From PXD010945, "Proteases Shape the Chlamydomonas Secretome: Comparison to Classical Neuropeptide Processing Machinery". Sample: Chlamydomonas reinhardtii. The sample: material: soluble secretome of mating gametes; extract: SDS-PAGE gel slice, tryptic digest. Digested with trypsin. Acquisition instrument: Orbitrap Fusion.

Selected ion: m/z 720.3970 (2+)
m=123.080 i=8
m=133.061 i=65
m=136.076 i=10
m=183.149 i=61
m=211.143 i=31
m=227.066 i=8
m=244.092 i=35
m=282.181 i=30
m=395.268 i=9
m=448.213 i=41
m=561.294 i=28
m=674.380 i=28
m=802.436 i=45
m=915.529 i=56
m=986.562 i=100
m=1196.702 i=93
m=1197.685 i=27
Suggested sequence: DQPIALQLLGSER
P(correct): 99%
Modifications: none | Formula: C62H106N18O21 | Monoisotopic mass: 1438.7780 Da | Explained intensity: 82% | Bond coverage: 7 of 12 | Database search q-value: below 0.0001 | Protein match: malate dehydrogenase (NADP(+)) (NADP-mdh, Q9FNS5) | Taxon: Chlamydomonas reinhardtii | Residues whose order the peaks leave open: D1-Q2, P3-I4, G10-R13
Peak annotations: 986.562 (y9), 1196.702 (y11), 183.149 (internal-PI-CO), 915.529 (y8), 802.436 (y7), 448.213 (y4), 244.092 (b2), 211.143 (internal-PI), 282.181 (internal-PIA), 561.294 (y5), 674.380 (y6), 227.066 (b2-NH3)